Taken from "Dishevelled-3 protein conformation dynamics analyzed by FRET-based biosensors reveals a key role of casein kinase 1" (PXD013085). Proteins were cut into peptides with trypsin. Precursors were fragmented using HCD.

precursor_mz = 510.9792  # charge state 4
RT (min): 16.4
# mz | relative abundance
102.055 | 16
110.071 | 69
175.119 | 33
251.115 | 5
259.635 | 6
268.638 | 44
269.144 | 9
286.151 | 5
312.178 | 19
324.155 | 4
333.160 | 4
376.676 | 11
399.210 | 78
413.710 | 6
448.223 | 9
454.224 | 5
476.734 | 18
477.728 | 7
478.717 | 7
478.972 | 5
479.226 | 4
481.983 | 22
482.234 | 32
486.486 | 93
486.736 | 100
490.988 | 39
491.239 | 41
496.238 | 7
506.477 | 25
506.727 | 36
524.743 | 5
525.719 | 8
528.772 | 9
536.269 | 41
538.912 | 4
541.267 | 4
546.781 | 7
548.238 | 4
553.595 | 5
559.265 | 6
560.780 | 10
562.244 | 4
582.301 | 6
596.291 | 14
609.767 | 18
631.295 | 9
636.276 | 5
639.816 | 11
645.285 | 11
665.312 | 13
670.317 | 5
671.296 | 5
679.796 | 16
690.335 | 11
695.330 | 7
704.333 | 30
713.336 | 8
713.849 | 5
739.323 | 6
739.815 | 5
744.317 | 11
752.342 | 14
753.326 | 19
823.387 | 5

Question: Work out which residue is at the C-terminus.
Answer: The residue is arginine (R).

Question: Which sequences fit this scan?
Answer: ERAPSERS(ph)GPAASEHSHR 95%; alternatively ERAPS(ph)ERSGPAASEHSHR 5%

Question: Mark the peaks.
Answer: 102.055 a1, 110.071 Imm-H, 175.119 y1, 259.635 y4-H2O^2+, 268.638 y4^2+, 286.151 b2, 312.178 y2, 324.155 y5-H2O^2+, 333.160 y5^2+, 376.676 y6^2+, 399.210 y3, 413.710 b7^2+, 448.223 b8-H3PO4^2+, 476.734 b9-H3PO4^2+, 478.717 y17^4+, 478.972 y17^4+ isotope, 479.226 y17^4+ 2nd isotope, 486.486 parent-H3PO4^4+, 486.736 parent-H3PO4^4+ isotope, 496.238 y9^2+, 506.477 parent-H2O^4+, 506.727 parent-NH3^4+, 525.719 b9^2+, 536.269 y4, 548.238 b15^3+, 559.265 y11-H3PO4^2+, 560.780 b11-H3PO4^2+, 562.244 y15^3+, 596.291 b12-H3PO4^2+, 609.767 b11^2+, 636.276 b12-H2O^2+, 639.816 b13-H3PO4^2+, 645.285 b12^2+, 665.312 y5, 670.317 b6, 679.796 b13-H2O^2+, 704.333 b14-H3PO4^2+, 744.317 b14-H2O^2+, 752.342 y6, 753.326 b14^2+, 823.387 y7